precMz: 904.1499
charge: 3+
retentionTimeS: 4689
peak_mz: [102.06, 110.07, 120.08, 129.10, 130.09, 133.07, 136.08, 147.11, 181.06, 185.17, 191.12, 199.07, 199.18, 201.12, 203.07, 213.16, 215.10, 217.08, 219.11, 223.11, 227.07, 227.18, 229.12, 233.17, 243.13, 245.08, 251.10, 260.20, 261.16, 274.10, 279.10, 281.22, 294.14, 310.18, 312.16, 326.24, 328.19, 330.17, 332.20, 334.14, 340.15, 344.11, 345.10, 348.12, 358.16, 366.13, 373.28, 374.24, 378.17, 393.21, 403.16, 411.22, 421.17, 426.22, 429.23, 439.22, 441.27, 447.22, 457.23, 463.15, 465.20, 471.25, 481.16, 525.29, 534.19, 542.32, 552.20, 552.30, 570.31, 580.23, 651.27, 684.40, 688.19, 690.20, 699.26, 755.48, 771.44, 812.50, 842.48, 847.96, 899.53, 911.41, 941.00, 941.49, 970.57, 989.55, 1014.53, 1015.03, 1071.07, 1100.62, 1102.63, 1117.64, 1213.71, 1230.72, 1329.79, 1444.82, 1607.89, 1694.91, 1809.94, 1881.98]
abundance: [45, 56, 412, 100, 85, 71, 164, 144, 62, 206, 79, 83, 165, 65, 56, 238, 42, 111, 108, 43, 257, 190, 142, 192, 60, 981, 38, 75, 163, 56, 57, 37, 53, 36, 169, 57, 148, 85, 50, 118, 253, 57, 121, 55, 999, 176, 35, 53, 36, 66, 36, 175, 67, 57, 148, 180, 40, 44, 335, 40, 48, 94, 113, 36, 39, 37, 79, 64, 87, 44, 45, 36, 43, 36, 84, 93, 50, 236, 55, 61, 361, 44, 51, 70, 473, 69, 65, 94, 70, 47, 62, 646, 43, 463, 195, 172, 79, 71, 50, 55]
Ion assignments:
- a1, 102.06
- imm. F, 120.08
- y1-18, 129.10
- y1-17, 130.09
- imm. Y, 136.08
- y1, 147.11
- int LV-28, 185.17
- int FA-28, 191.12
- int IL-28, 199.18
- int DL-28, 201.12
- int DS, 203.07
- int LV, 213.16
- int DV, 215.10
- a2, 217.08
- int FA, 219.11
- int SY-28, 223.11
- b2-18, 227.07
- int IL, 227.18
- int DL, 229.12
- int LF-28, 233.17
- int EL, 243.13
- b2, 245.08
- int SY, 251.10
- y2, 260.20
- int LF, 261.16
- int ADS, 274.10
- int YD, 279.10
- int LVI, 326.24
- int DLV, 328.19
- a3, 330.17
- int LFA, 332.20
- int FAD, 334.14
- b3-18, 340.15
- int DSY-18, 348.12
- b3, 358.16
- int DSY, 366.13
- y3, 373.28
- int ILF, 374.24
- int YDV, 378.17
- int FADS, 421.17
- a4, 429.23
- b4-18, 439.22
- int DLVI, 441.27
- int LFAD, 447.22
- b4, 457.23
- int SYDV, 465.20
- int DSYD, 481.16
- a5, 542.32
- b5-18, 552.30
- b5, 570.31
- y6, 755.48
- y7, 812.50
- y15^2, 847.96
- y8, 899.53
- y17^2, 941.00
- y17^2+i, 941.49
- y9, 970.57
- y18^2, 1014.53
- y18^2+i, 1015.03
- y19^2, 1071.07
- y10, 1117.64
- y11-17, 1213.71
- y11, 1230.72
- y12, 1329.79
- y13, 1444.82
- y14, 1607.89
- y15, 1694.91
- y16, 1809.94
Top candidate: EDLVILFADSYDVLFASGPRELLK [secure, 99%]
PTMs: none; Elemental formula: C126H196N28O38; Precursor mass error: +0.5 ppm; Cleavages seen: 20 of 23; Protein match: Procollagen-lysine,2-oxoglutarate 5-dioxygenase 1 (PLOD1, Q02809); Residues: 92-115; Stretches of unproven order: E1-D2, P19-E21

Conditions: The sample was sourced from Homo sapiens. The technique used to fragment the peptides was HCD.